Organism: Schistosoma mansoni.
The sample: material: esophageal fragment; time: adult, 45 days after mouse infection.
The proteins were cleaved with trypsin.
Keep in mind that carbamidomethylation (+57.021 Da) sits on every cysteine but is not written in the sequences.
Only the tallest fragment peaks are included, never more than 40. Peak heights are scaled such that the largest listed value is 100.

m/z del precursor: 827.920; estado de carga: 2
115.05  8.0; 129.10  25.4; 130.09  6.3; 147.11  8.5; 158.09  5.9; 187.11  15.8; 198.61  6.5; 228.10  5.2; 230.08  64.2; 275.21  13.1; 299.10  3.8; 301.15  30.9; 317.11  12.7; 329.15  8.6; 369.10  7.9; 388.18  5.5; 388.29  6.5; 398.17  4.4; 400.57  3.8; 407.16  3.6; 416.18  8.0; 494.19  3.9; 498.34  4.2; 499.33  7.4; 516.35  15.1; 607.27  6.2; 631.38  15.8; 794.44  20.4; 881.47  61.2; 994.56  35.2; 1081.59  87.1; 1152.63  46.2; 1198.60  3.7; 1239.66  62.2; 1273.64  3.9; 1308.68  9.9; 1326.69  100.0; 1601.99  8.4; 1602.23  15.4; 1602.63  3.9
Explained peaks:
m/z 147.11: y1 +K
m/z 275.21: y2 +K
m/z 388.29: y3 +L
m/z 516.35: y4 +Q
m/z 631.38: y5 +D
m/z 794.44: y6 +Y
m/z 881.47: y7 +S
m/z 994.56: y8 +L
m/z 1081.59: y9 +S
m/z 1152.63: y10 +A
m/z 1239.66: y11 +S
m/z 1326.69: y12 +S
m/z 115.05: b2 +GG
m/z 230.08: b3 +D
m/z 329.15: b4 +V
m/z 416.18: b5 +S
m/z 129.10: y1-18
m/z 130.09: y1-17
m/z 498.34: y4-18
m/z 499.33: y4-17
m/z 1308.68: y12-18
m/z 398.17: b5-18
m/z 301.15: a4
m/z 388.18: a5
m/z 187.11: int. VS
m/z 407.16: int. YDQ
m/z 494.19: int. SYDQ
Sequence: GGDVSSASLSYDQLKK - 99%
Molecular formula: C70H115N19O27 | Explained intensity: 89% | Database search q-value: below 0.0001